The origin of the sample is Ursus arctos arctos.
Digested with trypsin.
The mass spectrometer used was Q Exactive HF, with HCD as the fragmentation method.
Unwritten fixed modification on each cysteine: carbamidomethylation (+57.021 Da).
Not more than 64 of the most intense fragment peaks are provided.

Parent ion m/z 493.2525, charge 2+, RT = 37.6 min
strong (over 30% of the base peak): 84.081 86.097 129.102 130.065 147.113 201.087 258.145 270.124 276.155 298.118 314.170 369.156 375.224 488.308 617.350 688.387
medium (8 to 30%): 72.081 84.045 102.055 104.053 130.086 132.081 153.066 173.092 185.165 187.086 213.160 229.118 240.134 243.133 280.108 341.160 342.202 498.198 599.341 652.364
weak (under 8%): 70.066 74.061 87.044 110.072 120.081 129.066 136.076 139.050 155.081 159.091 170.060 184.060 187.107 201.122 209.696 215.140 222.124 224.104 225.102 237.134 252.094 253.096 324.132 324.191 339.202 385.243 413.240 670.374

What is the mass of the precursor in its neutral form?
Subtract 1.00728 from the m/z and multiply the result by 2: 984.490 Da.

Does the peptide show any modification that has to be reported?
Yes, the peptide has cyclisation to pyroglutamate on the N-terminus.

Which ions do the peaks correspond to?
y1+ 147.113 | y2+ 276.155 | y3+ 375.224 | y4+ 488.308 | y5+ 617.350 | y6+ 688.387 | b2+ 298.118 | b3+ 369.156 | b4+ 498.198 | y1-H2O+ 129.102 | y1-NH3+ 130.086 | y2-H2O+ 258.145 | y5-H2O+ 599.341 | y6-H2O+ 670.374 | b2-H2O+ 280.108 | a1+ 84.045 | a2+ 270.124 | a3+ 341.160 | internal-AE-CO 173.092 | internal-LV-CO 185.165 | internal-AE 201.087 | internal-VE-CO 201.122 | internal-LV 213.160 | internal-EL-CO 215.140 | internal-VE 229.118 | internal-EL 243.133 | internal-AEL 314.170 | internal-ELV-H2O 324.191 | internal-ELV 342.202 | internal-AELV 413.240 | V immonium 72.081 | K-NH3 immonium 84.081 | L/I immonium 86.097 | E immonium 102.055 | W immonium 159.091

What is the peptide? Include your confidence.
[-17.0265]-QWAELVEK
Est. probability: 0.99